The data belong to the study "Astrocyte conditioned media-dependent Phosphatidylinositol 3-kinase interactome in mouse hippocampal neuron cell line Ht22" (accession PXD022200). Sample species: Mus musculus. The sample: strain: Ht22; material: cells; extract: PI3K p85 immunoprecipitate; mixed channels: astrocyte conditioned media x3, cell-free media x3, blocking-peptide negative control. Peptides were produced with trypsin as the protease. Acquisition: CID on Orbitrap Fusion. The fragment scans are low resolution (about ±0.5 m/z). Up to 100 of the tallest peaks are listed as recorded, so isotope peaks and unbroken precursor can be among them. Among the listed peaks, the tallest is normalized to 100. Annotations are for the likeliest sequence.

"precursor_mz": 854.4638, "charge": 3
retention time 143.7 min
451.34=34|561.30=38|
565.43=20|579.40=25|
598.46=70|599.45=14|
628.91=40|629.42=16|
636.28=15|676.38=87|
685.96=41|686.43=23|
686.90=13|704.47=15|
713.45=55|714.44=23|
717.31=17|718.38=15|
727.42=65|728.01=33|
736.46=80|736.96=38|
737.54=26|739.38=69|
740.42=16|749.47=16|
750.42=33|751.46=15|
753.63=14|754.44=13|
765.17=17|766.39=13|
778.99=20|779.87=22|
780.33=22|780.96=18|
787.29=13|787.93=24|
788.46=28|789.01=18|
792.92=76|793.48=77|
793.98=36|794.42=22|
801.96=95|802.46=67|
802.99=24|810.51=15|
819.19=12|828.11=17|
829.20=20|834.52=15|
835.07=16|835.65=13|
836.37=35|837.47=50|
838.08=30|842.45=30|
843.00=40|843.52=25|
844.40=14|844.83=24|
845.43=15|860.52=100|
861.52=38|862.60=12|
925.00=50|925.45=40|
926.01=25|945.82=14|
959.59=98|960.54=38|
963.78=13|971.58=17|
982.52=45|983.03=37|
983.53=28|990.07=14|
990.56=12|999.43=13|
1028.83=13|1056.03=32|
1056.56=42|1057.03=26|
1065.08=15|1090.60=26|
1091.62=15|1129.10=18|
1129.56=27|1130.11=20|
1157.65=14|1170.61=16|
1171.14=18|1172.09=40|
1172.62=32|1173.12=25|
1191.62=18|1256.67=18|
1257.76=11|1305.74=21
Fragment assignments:
mz,ion
451.34,y1
598.46,y2
713.45,y3
860.52,y4
959.59,y5
1090.60,y6
1191.62,y7
1305.74,y8
704.47,b3
971.58,b6
1157.65,b7
579.40,b7^2
1256.67,b8
628.91,b8^2
685.96,b9^2
736.46,b10^2
801.96,b11^2
925.00,b13^2
982.52,b14^2
1056.03,b15^2
676.38,a3
599.45,y2 isotope
714.44,y3 isotope
861.52,y4 isotope
960.54,y5 isotope
1091.62,y6 isotope
1257.76,b8 isotope
Possible identities:
* [iTRAQ8plex]-VHYPVAWVNTMVFDFK[iTRAQ8plex] - near certain
Modified residues: an iTRAQ 8-plex tag on the N-terminus and an iTRAQ 8-plex tag on K16; Mass error: -2.6 ppm; Matched intensity: 38%; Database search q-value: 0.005; Source protein: Phosphatidylinositol 4,5-bisphosphate 3-kinase catalytic subunit beta isoform (Pik3cb, Q8BTI9); Position in protein: 428-443; Observed mass: 2560.370 Da